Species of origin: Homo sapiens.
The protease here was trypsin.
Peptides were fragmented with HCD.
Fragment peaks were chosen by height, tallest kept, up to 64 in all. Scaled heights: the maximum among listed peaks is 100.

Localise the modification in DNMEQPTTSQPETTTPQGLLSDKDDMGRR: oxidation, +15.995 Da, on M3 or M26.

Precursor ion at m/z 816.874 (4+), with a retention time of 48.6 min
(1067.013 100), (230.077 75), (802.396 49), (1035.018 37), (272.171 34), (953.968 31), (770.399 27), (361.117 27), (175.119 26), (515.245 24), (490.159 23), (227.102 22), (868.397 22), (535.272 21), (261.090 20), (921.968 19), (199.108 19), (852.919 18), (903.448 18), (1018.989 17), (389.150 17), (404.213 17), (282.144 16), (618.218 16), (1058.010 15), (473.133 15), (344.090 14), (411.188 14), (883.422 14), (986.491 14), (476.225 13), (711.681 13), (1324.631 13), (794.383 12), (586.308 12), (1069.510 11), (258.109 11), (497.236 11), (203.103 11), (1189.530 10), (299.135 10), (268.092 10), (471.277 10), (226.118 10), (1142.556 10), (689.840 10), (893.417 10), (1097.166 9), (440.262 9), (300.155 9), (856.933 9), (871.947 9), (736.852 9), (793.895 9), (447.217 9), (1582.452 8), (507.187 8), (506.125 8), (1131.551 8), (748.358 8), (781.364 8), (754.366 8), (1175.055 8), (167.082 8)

With the modification at M26, the peptide reads DNMEQPTTSQPETTTPQGLLSDKDDM(+15.99)GRR. Ion(s) y14 2+ at 802.396, y17 2+ at 953.968 and y19 2+ at 1067.013: match for M26, no match for M3.

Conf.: very strong, 99%
Marked peaks: y1 175.119; y4 535.272; y7 893.417; y7 2+ 447.217; y12 2+ 689.840; y14 2+ 802.396; y15 2+ 852.919; y16 2+ 903.448; y17 2+ 953.968; y19 2+ 1067.013; y19 3+ 711.681; y20 3+ 754.366; b2 230.077; b3 361.117; b4 490.159; b5 618.218; y4-CH4SO 471.277; y5-CH4SO 586.308; y14-CH4SO 2+ 770.399; y17-CH4SO 2+ 921.968; y19-CH4SO 2+ 1035.018; y19-H2O 2+ 1058.010; b3-NH3 344.090; b4-NH3 473.133; internal-PT 199.108; internal-TT 203.103; internal-QP 226.118; internal-PE 227.102; internal-EQ 258.109; internal-ME 261.090; internal-PTT-H2O 282.144; internal-PTT 300.155; internal-MEQ 389.150; internal-PTTSQ 515.245